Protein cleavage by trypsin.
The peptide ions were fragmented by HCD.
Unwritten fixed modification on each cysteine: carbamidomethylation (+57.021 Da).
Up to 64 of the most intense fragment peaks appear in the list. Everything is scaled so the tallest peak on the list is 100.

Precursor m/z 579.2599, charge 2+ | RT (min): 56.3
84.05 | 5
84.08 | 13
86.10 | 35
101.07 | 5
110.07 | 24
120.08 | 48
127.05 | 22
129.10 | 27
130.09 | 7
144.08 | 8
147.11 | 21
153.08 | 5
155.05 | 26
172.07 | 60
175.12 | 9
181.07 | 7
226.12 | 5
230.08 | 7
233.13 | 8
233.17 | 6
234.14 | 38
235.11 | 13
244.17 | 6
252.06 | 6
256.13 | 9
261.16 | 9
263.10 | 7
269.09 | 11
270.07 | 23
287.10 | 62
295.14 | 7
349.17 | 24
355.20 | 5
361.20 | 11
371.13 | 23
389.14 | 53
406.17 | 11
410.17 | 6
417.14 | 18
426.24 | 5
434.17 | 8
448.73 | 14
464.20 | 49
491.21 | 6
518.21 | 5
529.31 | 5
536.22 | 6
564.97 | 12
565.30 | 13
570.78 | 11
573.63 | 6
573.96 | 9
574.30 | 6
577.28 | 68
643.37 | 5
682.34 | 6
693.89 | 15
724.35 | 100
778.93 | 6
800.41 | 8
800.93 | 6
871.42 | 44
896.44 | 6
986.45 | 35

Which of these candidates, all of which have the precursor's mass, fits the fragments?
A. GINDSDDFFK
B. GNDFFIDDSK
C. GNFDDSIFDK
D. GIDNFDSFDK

B, peptide GNDFFIDDSK. The counts of b and y ions that match are 1 for A, 11 for B, 5 for C and 1 for D.

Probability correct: 99%
Matched peaks: imm(K-NH3) 84.08; imm(L/I) 86.10; imm(F) 120.08; y1-H2O 129.10; y1-NH3 130.09; a2 144.08; y1 147.11; b2-NH3 155.05; b2 172.07; internal ND 230.08; internal FI-CO 233.17; y2 234.14; internal DF-CO 235.11; internal FI 261.16; internal DF 263.10; b3-H2O 269.09; b3-NH3 270.07; b3 287.10; internal FF 295.14; y3 349.17; a4 406.17; internal DFF 410.17; b4-NH3 417.14; b4 434.17; y4 464.20; internal FIDD 491.21; y5 577.28; y6 724.35; y7 871.42; y8 986.45